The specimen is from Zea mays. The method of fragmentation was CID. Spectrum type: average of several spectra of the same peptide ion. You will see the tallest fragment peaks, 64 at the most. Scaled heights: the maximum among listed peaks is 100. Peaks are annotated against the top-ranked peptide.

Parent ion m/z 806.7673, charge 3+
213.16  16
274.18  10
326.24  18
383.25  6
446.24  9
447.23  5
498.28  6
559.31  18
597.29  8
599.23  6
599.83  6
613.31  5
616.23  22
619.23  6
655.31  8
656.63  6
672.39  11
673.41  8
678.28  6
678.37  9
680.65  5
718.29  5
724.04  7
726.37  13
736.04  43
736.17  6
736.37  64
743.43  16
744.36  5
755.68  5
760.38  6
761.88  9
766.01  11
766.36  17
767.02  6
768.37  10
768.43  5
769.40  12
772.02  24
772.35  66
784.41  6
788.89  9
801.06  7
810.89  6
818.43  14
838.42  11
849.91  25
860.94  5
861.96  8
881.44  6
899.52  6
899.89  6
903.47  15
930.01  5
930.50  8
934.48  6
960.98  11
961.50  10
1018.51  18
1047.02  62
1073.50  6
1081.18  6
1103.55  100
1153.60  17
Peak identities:
274.18 → y2 +VR
446.24 → y4 +GD
559.31 → y5 +L
672.39 → y6 +L
743.43 → y7 +A
899.52 → y9 +GV
761.88 → y14²⁺
818.43 → y15²⁺ +L
903.47 → y17²⁺ +GL
960.98 → y18²⁺ +D
1018.51 → y19²⁺ +D
1047.02 → y20²⁺ +G
1103.55 → y21²⁺ +I
736.04 → y21³⁺
213.16 → b2 +LV
326.24 → b3 +I
383.25 → b4 +G
498.28 → b5 +D
613.31 → b6 +D
760.38 → b14²⁺
788.89 → b15²⁺ +G
838.42 → b16²⁺ +V
930.50 → b18²⁺ +AL
801.06 → prec-NH3³⁺
736.37 → y21³⁺ isotope
What it could be:
1. LVIGDDGLLLHEEN[Deamidated]GVALLGDVR | high
Molecular formula: C106H176N28O36
Matched intensity: 55%
Bonds covered: 14 of 22
Stretches of unproven order: L1-V2, G7-L8, L10-N14, G20-D21, V22-R23